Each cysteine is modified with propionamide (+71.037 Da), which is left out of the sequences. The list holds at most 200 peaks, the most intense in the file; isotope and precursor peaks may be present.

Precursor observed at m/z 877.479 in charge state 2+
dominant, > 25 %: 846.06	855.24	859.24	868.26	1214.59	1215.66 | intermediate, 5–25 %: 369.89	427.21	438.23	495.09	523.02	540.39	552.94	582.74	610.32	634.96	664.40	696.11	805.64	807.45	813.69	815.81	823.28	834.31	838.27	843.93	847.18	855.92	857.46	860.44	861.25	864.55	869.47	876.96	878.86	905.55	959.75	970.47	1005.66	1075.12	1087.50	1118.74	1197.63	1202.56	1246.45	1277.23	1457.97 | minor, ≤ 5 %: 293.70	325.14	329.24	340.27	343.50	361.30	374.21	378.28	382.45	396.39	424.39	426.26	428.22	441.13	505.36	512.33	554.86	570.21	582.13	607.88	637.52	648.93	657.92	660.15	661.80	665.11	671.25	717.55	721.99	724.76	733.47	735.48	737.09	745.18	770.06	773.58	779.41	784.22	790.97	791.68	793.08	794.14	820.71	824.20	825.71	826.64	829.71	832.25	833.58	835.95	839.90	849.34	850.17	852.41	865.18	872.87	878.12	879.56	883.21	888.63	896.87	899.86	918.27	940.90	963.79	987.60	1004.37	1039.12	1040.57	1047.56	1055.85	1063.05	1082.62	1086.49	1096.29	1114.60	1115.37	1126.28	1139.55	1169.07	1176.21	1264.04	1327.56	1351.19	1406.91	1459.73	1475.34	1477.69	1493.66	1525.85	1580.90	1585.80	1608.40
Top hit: VVNNIPLVNEETKER
Confidence in the match: 0.90
Other possibilities: -
Calculated monoisotopic mass: 1752.9370 Da
Backbone bonds with an ion: 5 of 14
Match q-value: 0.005
Protein match: LacI family transcriptional regulator (CPZ25_001705, A0A4V1GLK2)
Neutral mass: 1752.943 Da
Residues whose order the peaks leave open: V1-N4, N9-R15
Peaks accounted for: y7 905.55, y8 1004.37, y10 1214.59, y11++ 664.40, b4 427.21, b5 540.39, b6 637.52, y10-NH3 1197.63, b7-NH3 733.47, a5 512.33, precursor-H2O++ 868.26, y10 isotope 1215.66

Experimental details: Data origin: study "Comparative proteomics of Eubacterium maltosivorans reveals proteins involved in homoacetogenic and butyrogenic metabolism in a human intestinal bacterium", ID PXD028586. Source organism: Eubacterium maltosivorans. Eubacterium maltosivorans, a human intestinal acetogen, was grown on lactate plus acetate, on H2/CO2, or on glucose to find proteins involved in lactate use and in the Wood-Ljungdahl pathway. Cell proteomes from each growth condition (three biological replicates each) were compared. Cells harvested at late exponential phase; in-stage-tip preparation with DTT reduction, acrylamide alkylation, on-tip trypsin digestion on C18 membranes; nanoLC-MS/MS on an LTQ-Orbitrap XL. Sample details: material: cells; time: late exponential phase. For digestion, trypsin was used. For these spectra the fragmentation method was CID. Fragment m/z values are accurate only to about 0.5.